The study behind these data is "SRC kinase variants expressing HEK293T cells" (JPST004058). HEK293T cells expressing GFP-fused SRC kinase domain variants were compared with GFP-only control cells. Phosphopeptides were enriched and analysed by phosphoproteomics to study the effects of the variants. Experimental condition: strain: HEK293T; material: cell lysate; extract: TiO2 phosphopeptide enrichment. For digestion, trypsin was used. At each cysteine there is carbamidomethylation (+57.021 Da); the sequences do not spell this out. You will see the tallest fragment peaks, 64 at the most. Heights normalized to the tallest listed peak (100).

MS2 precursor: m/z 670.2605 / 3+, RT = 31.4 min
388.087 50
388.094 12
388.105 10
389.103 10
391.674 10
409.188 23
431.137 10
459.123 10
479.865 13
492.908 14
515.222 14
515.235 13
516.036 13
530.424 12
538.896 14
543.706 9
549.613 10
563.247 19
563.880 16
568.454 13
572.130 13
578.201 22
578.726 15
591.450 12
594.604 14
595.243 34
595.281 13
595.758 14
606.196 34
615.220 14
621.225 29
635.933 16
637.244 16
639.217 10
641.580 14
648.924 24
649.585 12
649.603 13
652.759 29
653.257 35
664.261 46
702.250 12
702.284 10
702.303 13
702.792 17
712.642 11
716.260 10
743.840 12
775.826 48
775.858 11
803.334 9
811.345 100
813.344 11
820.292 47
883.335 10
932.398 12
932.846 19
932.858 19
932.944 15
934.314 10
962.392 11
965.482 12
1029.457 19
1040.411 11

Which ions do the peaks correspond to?
mz,ion
409.188,y6 2+
932.398,y7 +D
1029.457,y8 +P
515.222,y8 2+
595.243,y9 2+ +C
652.759,y10 2+ +D
702.284,y11 2+ +V
775.826,y12 2+ +F
811.345,y13 2+ +A
932.858,y14 2+ +Y[Phospho]
388.094,b3 +SGY[Phospho]
459.123,b4 +A
606.196,b5 +F
820.292,b7 +VD
563.247,y9-CH4SO 2+
431.137,a4
578.201,a5
648.924,parent-CH4SO 3+
664.261,parent-H2O 3+
653.257,y10 2+ iso1

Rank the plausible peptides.
SGY[Phospho]AFVDCPDEHWAM[Oxidation]K - 95%

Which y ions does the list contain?
y6, y7, y8, y9, y10, y11, y12, y13 and y14.

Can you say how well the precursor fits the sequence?
The mass error is +3.2 ppm, as the calculated m/z is 670.2584.